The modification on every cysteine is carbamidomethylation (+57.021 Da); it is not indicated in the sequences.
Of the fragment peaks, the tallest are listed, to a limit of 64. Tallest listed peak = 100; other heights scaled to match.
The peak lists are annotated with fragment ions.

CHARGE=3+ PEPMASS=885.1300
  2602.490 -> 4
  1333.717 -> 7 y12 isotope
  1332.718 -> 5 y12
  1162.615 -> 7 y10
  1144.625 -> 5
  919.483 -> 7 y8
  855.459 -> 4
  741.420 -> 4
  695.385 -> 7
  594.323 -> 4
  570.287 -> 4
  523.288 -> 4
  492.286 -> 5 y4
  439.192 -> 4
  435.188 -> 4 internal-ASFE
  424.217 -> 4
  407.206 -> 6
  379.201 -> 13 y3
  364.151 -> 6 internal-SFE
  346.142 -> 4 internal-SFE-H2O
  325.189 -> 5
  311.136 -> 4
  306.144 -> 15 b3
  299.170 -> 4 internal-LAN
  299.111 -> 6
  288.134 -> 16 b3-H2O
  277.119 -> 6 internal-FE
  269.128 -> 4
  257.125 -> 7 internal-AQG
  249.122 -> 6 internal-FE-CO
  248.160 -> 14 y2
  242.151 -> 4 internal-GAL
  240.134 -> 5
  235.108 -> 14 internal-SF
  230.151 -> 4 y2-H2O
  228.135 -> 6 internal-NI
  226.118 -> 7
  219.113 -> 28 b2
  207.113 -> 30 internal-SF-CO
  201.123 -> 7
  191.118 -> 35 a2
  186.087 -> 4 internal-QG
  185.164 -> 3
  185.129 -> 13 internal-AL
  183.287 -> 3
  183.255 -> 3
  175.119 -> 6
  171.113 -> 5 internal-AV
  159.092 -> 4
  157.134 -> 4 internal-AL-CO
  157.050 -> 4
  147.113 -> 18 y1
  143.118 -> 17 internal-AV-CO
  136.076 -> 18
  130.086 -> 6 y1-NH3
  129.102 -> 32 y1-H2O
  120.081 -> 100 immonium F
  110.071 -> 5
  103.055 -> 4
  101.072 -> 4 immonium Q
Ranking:
1. FASFEAQGALANIAVDKANLEIMTK at M+1 - 90%
Chemical formula: C118H190N30O37S
Monoisotopic mass: 2651.3629 Da
Matched intensity: 77%
Cleavages seen: 9 of 24
Protein's organism: Homo sapiens
Observed mass: 2652.368 Da (M+1 peak)
Order not fixed by the main ion series: F1-A2, F4-I13, A14-V15, D16-K17, A18-E21

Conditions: Taxonomy: Homo sapiens. Experimental condition: material: peripheral blood mononuclear cells; treatment: untreated control; extract: nuclear proteins; method: Q Exactive LC-MS/MS. Proteolysis was carried out with trypsin. How were the ions fragmented? By HCD.